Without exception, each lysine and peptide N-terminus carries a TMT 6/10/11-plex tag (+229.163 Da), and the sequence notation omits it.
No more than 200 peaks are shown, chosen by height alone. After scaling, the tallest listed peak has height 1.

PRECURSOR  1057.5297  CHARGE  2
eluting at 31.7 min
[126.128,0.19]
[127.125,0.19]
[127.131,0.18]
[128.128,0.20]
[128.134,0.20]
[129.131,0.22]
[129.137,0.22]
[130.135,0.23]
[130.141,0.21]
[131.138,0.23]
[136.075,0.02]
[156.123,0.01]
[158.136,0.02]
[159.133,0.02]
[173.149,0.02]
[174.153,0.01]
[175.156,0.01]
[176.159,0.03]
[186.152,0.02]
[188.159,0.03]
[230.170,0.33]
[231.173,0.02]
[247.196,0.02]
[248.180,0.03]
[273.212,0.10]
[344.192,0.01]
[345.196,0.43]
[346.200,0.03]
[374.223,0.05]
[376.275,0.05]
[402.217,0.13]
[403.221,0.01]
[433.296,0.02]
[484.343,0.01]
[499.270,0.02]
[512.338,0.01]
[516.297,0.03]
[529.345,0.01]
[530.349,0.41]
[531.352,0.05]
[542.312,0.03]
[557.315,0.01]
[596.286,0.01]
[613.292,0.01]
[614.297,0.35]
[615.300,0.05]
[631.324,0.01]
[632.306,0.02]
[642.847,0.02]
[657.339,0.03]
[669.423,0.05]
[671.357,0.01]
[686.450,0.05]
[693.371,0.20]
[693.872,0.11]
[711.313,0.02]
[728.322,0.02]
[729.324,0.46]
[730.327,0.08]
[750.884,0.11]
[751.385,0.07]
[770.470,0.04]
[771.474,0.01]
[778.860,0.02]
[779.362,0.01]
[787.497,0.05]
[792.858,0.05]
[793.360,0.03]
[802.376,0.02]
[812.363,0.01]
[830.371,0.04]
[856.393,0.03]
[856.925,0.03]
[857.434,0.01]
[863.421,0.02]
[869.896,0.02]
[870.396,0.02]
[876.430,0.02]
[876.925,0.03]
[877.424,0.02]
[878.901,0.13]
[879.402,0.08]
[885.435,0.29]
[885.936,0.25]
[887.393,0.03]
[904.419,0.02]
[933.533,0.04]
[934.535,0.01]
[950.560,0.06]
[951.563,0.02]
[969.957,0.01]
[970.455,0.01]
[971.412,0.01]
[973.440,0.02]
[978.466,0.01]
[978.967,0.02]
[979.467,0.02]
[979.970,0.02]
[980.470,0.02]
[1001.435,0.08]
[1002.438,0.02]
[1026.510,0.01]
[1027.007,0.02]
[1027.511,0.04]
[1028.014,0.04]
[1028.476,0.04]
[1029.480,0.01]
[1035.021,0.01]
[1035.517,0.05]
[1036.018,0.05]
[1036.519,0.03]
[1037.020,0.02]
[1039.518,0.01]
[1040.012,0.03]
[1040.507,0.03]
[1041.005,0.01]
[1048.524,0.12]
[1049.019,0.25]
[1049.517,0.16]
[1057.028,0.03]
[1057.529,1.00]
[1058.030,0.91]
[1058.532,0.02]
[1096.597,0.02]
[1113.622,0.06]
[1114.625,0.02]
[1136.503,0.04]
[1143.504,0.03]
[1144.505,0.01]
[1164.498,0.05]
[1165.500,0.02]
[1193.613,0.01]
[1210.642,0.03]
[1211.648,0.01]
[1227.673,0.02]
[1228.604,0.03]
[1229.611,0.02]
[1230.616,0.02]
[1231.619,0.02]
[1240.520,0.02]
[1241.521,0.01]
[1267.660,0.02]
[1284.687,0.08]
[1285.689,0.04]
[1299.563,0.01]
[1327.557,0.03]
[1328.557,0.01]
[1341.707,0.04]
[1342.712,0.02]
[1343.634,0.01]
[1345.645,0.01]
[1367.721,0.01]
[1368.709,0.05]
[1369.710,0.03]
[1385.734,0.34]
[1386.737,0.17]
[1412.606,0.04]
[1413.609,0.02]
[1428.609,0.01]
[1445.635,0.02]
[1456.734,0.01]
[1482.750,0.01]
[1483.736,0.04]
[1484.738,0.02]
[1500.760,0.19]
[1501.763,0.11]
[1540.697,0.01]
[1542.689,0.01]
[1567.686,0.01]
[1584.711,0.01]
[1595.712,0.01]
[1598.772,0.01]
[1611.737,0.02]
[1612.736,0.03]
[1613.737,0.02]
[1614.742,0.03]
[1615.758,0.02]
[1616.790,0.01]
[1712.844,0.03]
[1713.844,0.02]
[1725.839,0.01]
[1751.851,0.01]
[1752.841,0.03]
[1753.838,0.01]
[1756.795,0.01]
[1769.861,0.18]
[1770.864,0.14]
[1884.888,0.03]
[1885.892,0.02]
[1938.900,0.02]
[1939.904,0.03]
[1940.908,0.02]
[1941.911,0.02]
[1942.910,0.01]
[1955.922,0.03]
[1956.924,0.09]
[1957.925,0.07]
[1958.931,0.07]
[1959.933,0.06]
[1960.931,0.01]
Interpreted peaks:
  126.128 reporter ion
  127.125 reporter ion
  127.131 reporter ion
  128.128 reporter ion
  128.134 reporter ion
  129.131 reporter ion
  129.137 reporter ion
  130.135 reporter ion
  130.141 reporter ion
  131.138 reporter ion
  136.075 immonium Y
  230.170 cleaved tag
  231.173 cleaved tag isotope
  345.196 b1
  346.200 b1 isotope
  374.223 a2
  376.275 y1
  402.217 b2
  403.221 b2 isotope
  433.296 y2
  499.270 b3
  512.338 y3-18
  530.349 y3
  531.352 y3 isotope
  557.315 y7^2
  596.286 b4-18
  614.297 b4
  615.300 b4 isotope
  642.847 y9^2
  669.423 y4-17
  686.450 y4
  693.371 y10^2
  693.872 y10^2 isotope
  711.313 b5-18
  729.324 b5
  730.327 b5 isotope
  750.884 y11^2
  751.385 y11^2 isotope
  770.470 y5-17
  771.474 y5-17 isotope
  787.497 y5
  792.858 b12^2
  793.360 b12^2 isotope
  802.376 a6
  812.363 b6-18
  830.371 b6
  856.925 y13^2
  857.434 y13^2 isotope
  869.896 b14^2
  870.396 b14^2 isotope
  876.430 y14-18^2
  876.925 y14-17^2
  877.424 y14-17^2 isotope
  885.435 y14^2
  885.936 y14^2 isotope
  887.393 b7
  933.533 y6-17
  934.535 y6-17 isotope
  950.560 y6
  951.563 y6 isotope
  973.440 a8
  1001.435 b8
  1002.438 b8 isotope
  1048.524 parent-18^2
  1049.019 parent-17^2
  1049.517 parent-17^2 isotope
  1057.529 parent^2
  1058.030 parent^2 isotope
  1058.532 parent^2 2nd isotope
  1096.597 y7-17
  1113.622 y7
  1114.625 y7 isotope
  1136.503 a9
  1164.498 b9
  1165.500 b9 isotope
  1210.642 y8-17
  1211.648 y8-17 isotope
  1227.673 y8
  1267.660 y9-17
  1284.687 y9
  1285.689 y9 isotope
  1299.563 a10
  1327.557 b10
  1328.557 b10 isotope
  1367.721 y10-18
  1368.709 y10-17
  1369.710 y10-17 isotope
  1385.734 y10
  1386.737 y10 isotope
  1428.609 b11
  1482.750 y11-18
  1483.736 y11-17
  1484.738 y11-17 isotope
  1500.760 y11
  1501.763 y11 isotope
  1567.686 b12-17
  1584.711 b12
  1598.772 y12-17
  1712.844 y13
  1713.844 y13 isotope
  1751.851 y14-18
  1752.841 y14-17
  1753.838 y14-17 isotope
  1769.861 y14
  1770.864 y14 isotope
Sequence: DGPDDTGNYYTRPGK 99%
Modifications: only the fixed ones
Formula: C86[13C]8H142N22[15N]2O31
Precursor error: -1.6 ppm
Share of listed intensity explained: 82%
Bond coverage: 14 of 14
Protein match: Cytochrome c1, heme protein, mitochondrial (Cyt-c1, Q9VRL0)
Position in protein: 137-151
Protein's organism: Drosophila melanogaster
Observed mass: 2113.045 Da
Order not shown by the fragments: none

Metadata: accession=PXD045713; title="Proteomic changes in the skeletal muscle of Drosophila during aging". Organism: Drosophila melanogaster. The proteins had been digested by trypsin. Fragment spectra were generated by HCD and measured on Orbitrap Fusion.